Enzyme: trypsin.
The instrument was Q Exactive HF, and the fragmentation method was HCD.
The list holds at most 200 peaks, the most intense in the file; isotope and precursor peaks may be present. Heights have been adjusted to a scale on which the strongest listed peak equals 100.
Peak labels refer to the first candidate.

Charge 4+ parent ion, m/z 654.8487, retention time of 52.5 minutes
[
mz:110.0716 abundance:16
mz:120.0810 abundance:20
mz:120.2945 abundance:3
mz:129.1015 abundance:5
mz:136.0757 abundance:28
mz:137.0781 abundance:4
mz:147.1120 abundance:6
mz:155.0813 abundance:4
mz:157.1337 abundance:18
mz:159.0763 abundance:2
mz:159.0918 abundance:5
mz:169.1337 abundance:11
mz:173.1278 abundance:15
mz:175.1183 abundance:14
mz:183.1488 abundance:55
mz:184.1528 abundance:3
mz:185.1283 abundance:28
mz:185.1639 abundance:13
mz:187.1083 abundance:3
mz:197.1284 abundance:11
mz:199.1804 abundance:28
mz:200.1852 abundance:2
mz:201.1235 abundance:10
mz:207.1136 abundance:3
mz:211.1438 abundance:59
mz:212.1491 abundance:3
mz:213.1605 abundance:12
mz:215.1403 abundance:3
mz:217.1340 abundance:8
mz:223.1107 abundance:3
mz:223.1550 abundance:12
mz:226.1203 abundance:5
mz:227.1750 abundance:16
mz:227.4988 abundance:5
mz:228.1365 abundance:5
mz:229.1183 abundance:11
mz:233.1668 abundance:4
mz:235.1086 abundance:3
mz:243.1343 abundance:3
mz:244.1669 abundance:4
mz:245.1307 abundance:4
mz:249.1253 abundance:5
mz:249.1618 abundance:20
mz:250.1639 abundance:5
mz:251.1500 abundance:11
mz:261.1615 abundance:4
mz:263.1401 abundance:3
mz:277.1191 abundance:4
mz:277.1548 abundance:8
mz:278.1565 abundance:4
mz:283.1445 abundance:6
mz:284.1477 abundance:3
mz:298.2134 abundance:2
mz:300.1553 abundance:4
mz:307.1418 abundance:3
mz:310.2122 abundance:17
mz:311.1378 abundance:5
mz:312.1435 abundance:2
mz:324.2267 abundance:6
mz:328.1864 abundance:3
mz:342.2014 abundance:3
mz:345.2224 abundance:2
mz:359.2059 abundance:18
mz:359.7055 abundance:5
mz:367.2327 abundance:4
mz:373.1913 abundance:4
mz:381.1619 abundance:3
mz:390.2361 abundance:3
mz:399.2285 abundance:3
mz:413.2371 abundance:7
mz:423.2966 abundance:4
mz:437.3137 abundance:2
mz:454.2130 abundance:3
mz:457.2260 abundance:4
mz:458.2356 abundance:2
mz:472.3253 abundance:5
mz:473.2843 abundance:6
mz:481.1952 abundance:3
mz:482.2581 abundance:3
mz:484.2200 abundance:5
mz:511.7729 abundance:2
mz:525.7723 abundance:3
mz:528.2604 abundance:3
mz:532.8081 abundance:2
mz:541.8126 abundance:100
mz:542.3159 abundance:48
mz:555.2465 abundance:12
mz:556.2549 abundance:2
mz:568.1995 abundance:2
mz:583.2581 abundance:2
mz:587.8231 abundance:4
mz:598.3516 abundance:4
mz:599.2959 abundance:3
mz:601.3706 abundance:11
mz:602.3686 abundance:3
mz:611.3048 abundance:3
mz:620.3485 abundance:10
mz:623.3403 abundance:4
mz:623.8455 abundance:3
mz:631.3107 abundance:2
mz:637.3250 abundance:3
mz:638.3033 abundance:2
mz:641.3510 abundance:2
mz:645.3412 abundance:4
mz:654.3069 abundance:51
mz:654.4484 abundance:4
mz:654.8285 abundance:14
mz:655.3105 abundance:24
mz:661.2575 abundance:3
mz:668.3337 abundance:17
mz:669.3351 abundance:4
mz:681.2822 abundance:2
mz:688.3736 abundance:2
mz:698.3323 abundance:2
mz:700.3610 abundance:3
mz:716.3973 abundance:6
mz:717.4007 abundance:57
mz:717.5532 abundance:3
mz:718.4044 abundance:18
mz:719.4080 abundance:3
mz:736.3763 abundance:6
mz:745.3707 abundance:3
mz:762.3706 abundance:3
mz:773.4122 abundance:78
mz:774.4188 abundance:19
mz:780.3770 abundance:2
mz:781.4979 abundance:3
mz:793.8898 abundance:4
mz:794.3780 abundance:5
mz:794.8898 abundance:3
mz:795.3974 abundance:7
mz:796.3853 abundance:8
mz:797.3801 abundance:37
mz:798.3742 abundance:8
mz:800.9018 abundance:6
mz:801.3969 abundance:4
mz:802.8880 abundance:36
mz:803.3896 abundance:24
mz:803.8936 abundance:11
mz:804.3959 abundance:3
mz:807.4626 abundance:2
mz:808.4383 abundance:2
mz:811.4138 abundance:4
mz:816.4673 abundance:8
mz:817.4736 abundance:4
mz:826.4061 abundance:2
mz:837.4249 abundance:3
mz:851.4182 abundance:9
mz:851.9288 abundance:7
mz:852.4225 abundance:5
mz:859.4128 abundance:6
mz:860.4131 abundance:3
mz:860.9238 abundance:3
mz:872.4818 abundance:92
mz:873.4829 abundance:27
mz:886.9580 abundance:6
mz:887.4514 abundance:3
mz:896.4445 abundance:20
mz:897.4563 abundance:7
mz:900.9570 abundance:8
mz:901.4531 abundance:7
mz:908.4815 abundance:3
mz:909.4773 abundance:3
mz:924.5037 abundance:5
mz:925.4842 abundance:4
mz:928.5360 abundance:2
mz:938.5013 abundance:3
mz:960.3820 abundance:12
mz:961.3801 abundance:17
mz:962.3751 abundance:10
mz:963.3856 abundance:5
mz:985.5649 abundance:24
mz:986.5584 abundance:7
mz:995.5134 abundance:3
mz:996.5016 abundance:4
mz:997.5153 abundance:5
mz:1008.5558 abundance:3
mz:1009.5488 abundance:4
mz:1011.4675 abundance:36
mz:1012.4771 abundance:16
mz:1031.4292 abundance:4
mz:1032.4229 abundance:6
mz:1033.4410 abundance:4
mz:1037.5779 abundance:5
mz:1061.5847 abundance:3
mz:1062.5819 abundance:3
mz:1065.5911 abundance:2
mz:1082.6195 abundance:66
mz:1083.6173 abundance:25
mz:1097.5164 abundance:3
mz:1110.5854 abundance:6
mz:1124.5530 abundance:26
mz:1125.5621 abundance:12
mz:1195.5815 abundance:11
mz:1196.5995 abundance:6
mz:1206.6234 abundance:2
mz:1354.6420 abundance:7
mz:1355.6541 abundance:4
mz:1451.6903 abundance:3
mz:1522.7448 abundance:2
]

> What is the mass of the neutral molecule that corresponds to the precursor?
2615.366 Da, obtained as 4 × (m/z − 1.00728).

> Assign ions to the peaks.
175.1183 y1
345.2224 y3
473.2843 y4
620.3485 y5
717.4007 y6
359.2059 y6(2+)
816.4673 y7
251.1500 b2
698.3323 b6
811.4138 b7
924.5037 b8
1037.5779 b9
587.8231 b10(2+)
623.3403 b11(2+)
745.3707 b13(2+)
802.8880 b14(2+)
851.4182 b15(2+)
900.9570 b16(2+)
1110.5854 y10-17
1354.6420 y12-17
736.3763 b13-18(2+)
793.8898 b14-18(2+)
223.1550 a2
110.0716 Imm-H
120.0810 Imm-F
359.7055 y6(2+) isotope
623.8455 b11(2+) isotope
718.4044 y6 isotope
719.4080 y6 2nd isotope
803.3896 b14(2+) isotope
803.8936 b14(2+) 2nd isotope
804.3959 b14(2+) 3rd isotope
817.4736 y7 isotope
901.4531 b16(2+) isotope
1355.6541 y12-17 isotope

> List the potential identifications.
HISC[Carbamidomethyl]SLLILHAEDDPVVPFQLGR (prob. 99%)
Probable co-eluting peptide: LLPLVGDEALIR (2+, m/z 654.90): b2 227.1750, b3 324.2267, b4 437.3137, y4 472.3253, y5 601.3706, y6 716.3973, y7 773.4122, y8 872.4818, y9 985.5649, y10 1082.6195